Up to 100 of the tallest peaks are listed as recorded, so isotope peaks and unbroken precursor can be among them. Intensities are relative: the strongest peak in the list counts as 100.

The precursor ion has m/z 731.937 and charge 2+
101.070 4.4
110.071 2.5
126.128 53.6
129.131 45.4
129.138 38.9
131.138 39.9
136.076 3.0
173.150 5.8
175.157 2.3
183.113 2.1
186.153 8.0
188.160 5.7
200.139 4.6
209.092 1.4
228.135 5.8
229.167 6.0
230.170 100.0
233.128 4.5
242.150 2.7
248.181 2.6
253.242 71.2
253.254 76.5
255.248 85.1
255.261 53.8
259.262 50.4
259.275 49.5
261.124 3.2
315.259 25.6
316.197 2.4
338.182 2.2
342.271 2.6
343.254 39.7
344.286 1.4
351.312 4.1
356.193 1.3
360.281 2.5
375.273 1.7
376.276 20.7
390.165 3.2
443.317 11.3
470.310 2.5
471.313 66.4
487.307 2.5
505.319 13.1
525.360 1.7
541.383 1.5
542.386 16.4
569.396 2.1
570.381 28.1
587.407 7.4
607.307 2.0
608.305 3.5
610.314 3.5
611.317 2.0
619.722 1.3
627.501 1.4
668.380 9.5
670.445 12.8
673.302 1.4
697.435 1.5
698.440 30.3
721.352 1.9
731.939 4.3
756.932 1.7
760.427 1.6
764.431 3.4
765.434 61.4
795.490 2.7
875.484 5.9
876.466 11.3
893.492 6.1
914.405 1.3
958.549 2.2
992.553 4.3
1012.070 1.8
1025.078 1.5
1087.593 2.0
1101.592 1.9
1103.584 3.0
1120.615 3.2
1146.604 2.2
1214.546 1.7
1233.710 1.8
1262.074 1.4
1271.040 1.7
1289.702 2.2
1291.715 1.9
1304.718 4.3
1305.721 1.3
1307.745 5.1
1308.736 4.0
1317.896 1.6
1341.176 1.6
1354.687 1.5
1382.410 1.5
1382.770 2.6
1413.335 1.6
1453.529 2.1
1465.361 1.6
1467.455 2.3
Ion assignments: 376.276 is y(1), 505.319 is y(2), 668.380 is y(3), 765.434 is y(4), 893.492 is y(5), 992.553 is y(6), 1120.615 is y(7), 343.254 is b(1), 471.313 is b(2), 570.381 is b(3), 698.440 is b(4), 795.490 is b(5), 958.549 is b(6), 1087.593 is b(7), 487.307 is y(2)-H2O, 875.484 is y(5)-H2O, 876.466 is y(5)-NH3, 1103.584 is y(7)-NH3, 315.259 is a(1), 443.317 is a(2), 542.386 is a(3), 670.445 is a(4), 731.939 is prec 2+, 356.193 is internal QVQ, 390.165 is internal PYE, 101.070 is immonium Q, 136.076 is immonium Y, 230.170 is cleaved tag, 126.128 is reporter ion, 129.131 is reporter ion, 129.138 is reporter ion, 131.138 is reporter ion
Suggested sequence: [+229.1629]-LQVQPYEK[+229.1629], probability 0.99
Mods: a TMT 6/10/11-plex tag on the N-terminus and a TMT 6/10/11-plex tag on K8
Theoretical neutral mass: 1461.8597 Da
Explained intensity: 55%
Protein: Calcium uniporter protein (MGAL_10B070744, A0A8B6EVC3)
Residues: 195-202
Protein's organism: Mytilus galloprovincialis

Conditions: The specimen is from Mytilus galloprovincialis. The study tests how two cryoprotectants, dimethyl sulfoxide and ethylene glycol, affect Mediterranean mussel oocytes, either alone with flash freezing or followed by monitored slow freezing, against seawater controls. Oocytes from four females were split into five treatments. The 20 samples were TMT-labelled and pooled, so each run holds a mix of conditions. Proteins were cut into peptides with trypsin. Spectra from LTQ Orbitrap Elite.